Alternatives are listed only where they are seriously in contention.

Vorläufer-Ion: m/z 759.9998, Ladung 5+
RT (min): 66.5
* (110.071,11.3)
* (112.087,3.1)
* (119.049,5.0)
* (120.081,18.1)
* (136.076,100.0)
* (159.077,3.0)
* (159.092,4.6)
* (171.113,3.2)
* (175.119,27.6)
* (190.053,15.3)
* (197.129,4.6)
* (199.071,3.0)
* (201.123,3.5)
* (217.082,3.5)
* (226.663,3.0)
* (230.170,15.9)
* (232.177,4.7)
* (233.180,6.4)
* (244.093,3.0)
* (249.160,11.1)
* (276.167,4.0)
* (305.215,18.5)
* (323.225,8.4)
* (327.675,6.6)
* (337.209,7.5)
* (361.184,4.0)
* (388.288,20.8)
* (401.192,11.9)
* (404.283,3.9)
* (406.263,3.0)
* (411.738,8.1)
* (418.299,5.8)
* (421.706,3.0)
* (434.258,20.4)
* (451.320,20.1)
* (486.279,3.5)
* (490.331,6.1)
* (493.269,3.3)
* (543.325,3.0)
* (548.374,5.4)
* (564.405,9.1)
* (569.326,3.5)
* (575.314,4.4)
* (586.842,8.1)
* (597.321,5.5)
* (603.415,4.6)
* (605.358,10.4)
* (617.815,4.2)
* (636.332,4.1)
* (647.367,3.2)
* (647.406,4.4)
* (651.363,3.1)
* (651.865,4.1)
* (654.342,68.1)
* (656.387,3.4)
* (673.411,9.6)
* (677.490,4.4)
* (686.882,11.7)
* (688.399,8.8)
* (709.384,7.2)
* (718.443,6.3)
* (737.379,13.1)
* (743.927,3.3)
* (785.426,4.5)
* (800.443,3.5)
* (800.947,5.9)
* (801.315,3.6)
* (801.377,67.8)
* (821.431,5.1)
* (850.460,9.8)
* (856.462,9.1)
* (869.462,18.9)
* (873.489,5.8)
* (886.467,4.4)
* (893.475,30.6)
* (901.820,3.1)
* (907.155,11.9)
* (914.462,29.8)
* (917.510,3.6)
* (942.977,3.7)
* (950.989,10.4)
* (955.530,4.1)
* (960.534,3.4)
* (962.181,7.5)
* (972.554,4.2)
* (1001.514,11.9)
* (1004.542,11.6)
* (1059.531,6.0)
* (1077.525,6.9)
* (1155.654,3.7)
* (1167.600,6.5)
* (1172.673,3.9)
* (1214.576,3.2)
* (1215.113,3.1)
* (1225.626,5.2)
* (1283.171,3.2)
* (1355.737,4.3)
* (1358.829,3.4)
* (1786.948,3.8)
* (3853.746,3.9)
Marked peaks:
y1 +R 175.12
y6 673.41
y6^2+ 337.21
y8 +AE 873.49
y9 +V 972.55
y10^2+ +L 543.33
y11 +S 1172.67
y11^2+ 586.84
y12^2+ +E 651.36
y13^2+ +A 686.88
y15^2+ +NI 800.44
y17^2+ +GE 893.48
y18^2+ +N(+0.98) 950.99
y19^2+ +T 1001.51
y21^3+ +K(+304.21)D 850.46
y22^3+ +G 869.46
y23^3+ +L 907.16
b1 +(+304.21)-E 434.26
b2 +Y 597.32
b3 +G 654.34
b4 +M(+15.99) 801.38
b5 +I 914.46
b6 +Y 1077.53
y4-NH3 486.28
y6-NH3 656.39
y7-NH3 785.43
y8-NH3 856.46
y9-NH3 955.53
y11-NH3 1155.65
y13-NH3 1355.74
b3-H2O 636.33
b4-CH4SO 737.38
a1 406.26
a2 569.33
a5 886.47
internal LG 171.11
internal DT-H2O 199.07
internal SL 201.12
internal DT 217.08
internal EN 244.09
internal GK(+304.21) 490.33
internal LGK(+304.21) 603.42
internal GK(+304.21)D 605.36
internal LGK(+304.21)D 718.44
immonium R-NH3 112.09
immonium Y 136.08
cleaved tag 305.22
y12^2+ isotope 651.87
y15^2+ isotope 800.95
Suggested sequence: (+304.21)-EYGM(+15.99)IYLGK(+304.21)DTN(+0.98)GENIAESLVAEGLATRR
Certainty: 98%
Other contenders: n/a
PTMs: a TMTpro tag on the N-terminus, oxidation on M4, a TMTpro tag on K9 and deamidation on N12
Elemental formula: C152[13C]14H269N39[15N]4O55S
Monoisotopic mass: 3794.9646 Da
Backbone bonds with an ion: 20 of 28
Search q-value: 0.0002
Protein: Staphylococcal nuclease domain-containing protein 1 (SND1, Q7KZF4)
Residues: 108-136
Observed mass: 3794.963 Da
Stretches of unproven order: K9-D10, G13-E14, N15-I16, A22-E23, G24-R28

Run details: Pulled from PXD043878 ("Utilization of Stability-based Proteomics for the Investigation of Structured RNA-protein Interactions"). The specimen is from Homo sapiens. Sample details: strain: LNCaP; material: nuclear lysate. Enzymatic digestion was performed using trypsin. Acquisition details: instrument Orbitrap Exploris 480, fragmentation HCD.